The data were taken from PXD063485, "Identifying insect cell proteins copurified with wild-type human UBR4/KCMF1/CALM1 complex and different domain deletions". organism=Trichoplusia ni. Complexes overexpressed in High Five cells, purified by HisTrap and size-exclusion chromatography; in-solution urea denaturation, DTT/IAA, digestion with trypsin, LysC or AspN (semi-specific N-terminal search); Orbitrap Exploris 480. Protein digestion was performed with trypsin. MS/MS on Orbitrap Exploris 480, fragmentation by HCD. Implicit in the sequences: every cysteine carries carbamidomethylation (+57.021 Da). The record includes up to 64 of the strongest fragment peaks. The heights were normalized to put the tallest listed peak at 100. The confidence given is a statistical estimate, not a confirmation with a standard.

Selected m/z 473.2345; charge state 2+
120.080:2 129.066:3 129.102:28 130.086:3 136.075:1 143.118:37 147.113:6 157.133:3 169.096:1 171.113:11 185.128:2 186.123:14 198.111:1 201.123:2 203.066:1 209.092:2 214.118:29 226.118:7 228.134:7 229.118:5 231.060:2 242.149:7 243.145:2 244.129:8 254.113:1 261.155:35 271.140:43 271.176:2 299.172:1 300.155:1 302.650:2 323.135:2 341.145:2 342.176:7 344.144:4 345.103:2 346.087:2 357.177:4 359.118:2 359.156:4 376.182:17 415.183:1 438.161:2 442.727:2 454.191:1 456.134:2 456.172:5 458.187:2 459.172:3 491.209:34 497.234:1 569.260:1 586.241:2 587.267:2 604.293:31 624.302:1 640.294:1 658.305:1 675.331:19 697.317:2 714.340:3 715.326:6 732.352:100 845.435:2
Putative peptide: (carb)-GIGAIDDNK
Certainty: high, 85%
Next best: other, very low, 15%
PTMs: carbamylation on the N-terminus | Chemical formula: C38H64N12O16 | Precursor error: -2.0 ppm | Bond coverage: 8 of 8 | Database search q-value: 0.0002 | Source protein: Citrate synthase (LOC113496076, A0A7E5VS57) | Protein positions: 228-236 | Organism: Trichoplusia ni | Measured neutral mass: 944.454 Da | Order not shown by the fragments: none
Identified fragments: int. GA 129.07, y1-H2O 129.10, y1-NH3 130.09, int. IG-CO 143.12, y1 147.11, int. AI-CO 157.13, int. IG 171.11, int. AI 185.13, a2 186.12, int. ID-CO 201.12, int. DD-CO 203.07, b2 214.12, int. ID 229.12, int. DD 231.06, int. IGA 242.15, a3 243.15, y2-NH3 244.13, y2 261.16, b3 271.14, int. AID 300.16, y5++ 302.65, b4 342.18, int. IDD 344.14, int. DDN 345.10, int. GAID 357.18, y3-NH3 359.16, y3 376.18, int. AIDD 415.18, int. IDDN 458.19, y4 491.21, y5-NH3 587.27, y5 604.29, y6-NH3 658.31, y6 675.33, y7-H2O 714.34, y7-NH3 715.33, y7 732.35, y8 845.44